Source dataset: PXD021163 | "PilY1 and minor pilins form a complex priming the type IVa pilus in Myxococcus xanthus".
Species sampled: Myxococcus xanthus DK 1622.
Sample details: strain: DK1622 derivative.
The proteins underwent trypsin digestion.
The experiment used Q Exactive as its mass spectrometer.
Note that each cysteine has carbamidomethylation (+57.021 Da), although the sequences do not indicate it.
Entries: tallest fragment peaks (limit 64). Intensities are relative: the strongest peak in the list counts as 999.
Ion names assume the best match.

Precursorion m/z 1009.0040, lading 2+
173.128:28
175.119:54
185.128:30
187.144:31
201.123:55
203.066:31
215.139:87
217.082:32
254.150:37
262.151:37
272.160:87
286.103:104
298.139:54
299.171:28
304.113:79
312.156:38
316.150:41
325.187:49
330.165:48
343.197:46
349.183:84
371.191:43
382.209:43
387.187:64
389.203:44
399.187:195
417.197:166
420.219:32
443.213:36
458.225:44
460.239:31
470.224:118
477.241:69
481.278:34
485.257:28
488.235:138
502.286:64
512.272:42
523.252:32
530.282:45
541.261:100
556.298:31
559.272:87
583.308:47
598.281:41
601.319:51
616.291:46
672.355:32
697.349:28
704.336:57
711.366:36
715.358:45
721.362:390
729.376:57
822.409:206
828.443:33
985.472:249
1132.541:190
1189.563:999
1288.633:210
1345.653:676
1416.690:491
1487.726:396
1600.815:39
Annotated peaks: 175.119 (y1), 262.151 (y2), 349.183 (y3), 420.219 (y4), 477.241 (y5), 721.362 (y7), 822.409 (y8), 985.472 (y9), 1132.541 (y10), 1189.563 (y11), 1288.633 (y12), 1345.653 (y13), 1416.690 (y14), 1487.726 (y15), 1600.815 (y16), 215.139 (b2), 330.165 (b3), 417.197 (b4), 530.282 (b5), 601.319 (b6), 672.355 (b7), 729.376 (b8), 828.443 (b9), 704.336 (y7-NH3), 312.156 (b3-H2O), 399.187 (b4-H2O), 512.272 (b5-H2O), 583.308 (b6-H2O), 711.366 (b8-H2O), 187.144 (a2), 389.203 (a4), 502.286 (a5), 173.128 (int. SL-CO), 185.128 (int. LA), 201.123 (int. SL), 203.066 (int. DS), 217.082 (int. TD), 254.150 (int. SLA-H2O), 272.160 (int. SLA), 286.103 (int. TDS-H2O), 298.139 (int. DSL-H2O), 299.171 (int. AAGV), 304.113 (int. TDS), 316.150 (int. DSL), 343.197 (int. SLAA), 387.187 (int. DSLA)
Peptide matches:
1. ITDSLAAGVGFYTPFGASSR	50%
2. LTDSLAAGVGFYTPFGASSR	50%
I/L variants: identical fragment masses.
Measured neutral mass: 2015.993 Da